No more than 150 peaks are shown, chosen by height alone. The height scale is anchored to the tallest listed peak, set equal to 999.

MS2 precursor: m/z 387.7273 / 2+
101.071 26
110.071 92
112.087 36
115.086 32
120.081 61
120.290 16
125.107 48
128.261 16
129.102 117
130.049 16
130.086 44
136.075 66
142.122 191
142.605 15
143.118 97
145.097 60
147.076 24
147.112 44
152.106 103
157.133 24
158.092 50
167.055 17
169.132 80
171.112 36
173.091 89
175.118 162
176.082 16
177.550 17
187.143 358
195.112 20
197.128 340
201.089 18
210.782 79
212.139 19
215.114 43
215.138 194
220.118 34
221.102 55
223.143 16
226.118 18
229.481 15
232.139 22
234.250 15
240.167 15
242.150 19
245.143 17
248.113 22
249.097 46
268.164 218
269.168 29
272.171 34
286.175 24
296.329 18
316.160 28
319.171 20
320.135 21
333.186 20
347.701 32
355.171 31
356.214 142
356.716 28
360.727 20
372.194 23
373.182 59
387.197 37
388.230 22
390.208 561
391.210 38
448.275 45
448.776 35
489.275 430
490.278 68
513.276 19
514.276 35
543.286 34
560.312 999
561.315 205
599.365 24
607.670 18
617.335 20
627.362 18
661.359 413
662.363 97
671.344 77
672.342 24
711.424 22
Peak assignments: 175.118 y1 +R, 232.139 y2 +G, 333.186 y3 +T, 390.208 y4 +G, 489.275 y5 +V, 245.143 y5²⁺, 560.312 y6 +A, 661.359 y7 +T, 215.138 b2 +LT, 286.175 b3 +A, 158.092 y1-NH3, 215.114 y2-NH3, 316.160 y3-NH3, 372.194 y4-H2O, 373.182 y4-NH3, 543.286 y6-NH3, 197.128 b2-H2O, 268.164 b3-H2O, 187.143 a2, 143.118 internal AV-CO, 145.097 internal TA-CO, 171.112 internal AV, 173.091 internal TA, 112.087 immonium R-NH3, 269.168 b3-H2O isotope, 391.210 y4 isotope, 490.278 y5 isotope, 561.315 y6 isotope, 662.363 y7 isotope
ID: LTAVGTGR [secure, 99%]
Chemical formula: C32H59N11O11; Calculated monoisotopic mass: 773.4396 Da; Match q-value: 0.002; From protein: Fascin (LOC116297236, A0A6P8I187); Protein positions: 218-225; Order not shown by the fragments: none

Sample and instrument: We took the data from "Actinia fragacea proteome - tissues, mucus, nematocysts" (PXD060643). Species of origin: Actinia fragacea. Conditions of this sample: extract: SDT buffer protein extract, trypsin digest. The peptides result from digestion with trypsin. Spectrometer: Q Exactive HF.